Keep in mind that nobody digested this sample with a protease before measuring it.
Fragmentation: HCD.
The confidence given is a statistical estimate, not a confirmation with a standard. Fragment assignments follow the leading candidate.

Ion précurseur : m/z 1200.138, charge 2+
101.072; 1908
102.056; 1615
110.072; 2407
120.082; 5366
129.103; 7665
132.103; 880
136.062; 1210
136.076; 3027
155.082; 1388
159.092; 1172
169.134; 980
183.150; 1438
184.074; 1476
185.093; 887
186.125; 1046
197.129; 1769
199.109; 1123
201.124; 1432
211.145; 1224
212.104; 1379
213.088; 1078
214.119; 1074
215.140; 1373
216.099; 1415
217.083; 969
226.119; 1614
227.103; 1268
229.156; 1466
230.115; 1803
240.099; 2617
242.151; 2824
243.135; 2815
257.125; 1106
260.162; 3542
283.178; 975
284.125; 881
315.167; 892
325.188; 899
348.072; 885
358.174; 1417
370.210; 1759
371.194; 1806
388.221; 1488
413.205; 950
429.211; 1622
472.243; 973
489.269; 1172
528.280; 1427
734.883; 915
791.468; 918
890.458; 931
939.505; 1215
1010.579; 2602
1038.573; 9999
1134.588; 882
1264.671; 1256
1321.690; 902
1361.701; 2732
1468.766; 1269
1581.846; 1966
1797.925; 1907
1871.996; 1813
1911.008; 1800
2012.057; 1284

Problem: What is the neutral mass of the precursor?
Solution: Mass (neutral) 2398.261 Da, computed as (m/z − 1.00728) × 2.

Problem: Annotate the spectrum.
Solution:
132.10,y1 +L
260.16,y2 +Q
388.22,y3 +Q
489.27,y4 +T
1361.70,y12
1872.00,y17
214.12,b2 +VN
315.17,b3 +T
429.21,b4 +N
528.28,b5 +V
939.51,b9
1038.57,b10 +V
1264.67,b12 +PE
1321.69,b13 +G
1468.77,b14 +F
734.88,b14++
1581.85,b15 +L
1797.93,b17 +SE
1911.01,b18 +L
2012.06,b19 +T
1134.59,b21++ +QQ
242.15,y2-H2O
243.14,y2-NH3
370.21,y3-H2O
371.19,y3-NH3
472.24,y4-NH3
890.46,b17-H2O++
186.13,a2
1010.58,a10
169.13,internal VP-CO
197.13,internal VP
199.11,internal PE-CO
201.12,internal LS
212.10,internal TQ-H2O
215.14,internal LT
216.10,internal NT
217.08,internal SE
227.10,internal PE
230.12,internal TQ
257.13,internal QQ
284.13,internal PEG
358.17,internal TQQ
413.21,internal SVPE
101.07,Q immonium
102.06,E immonium
120.08,F immonium

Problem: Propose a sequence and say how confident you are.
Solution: {"VNTNVPRASVPEGFLSELTQQL": "99%"}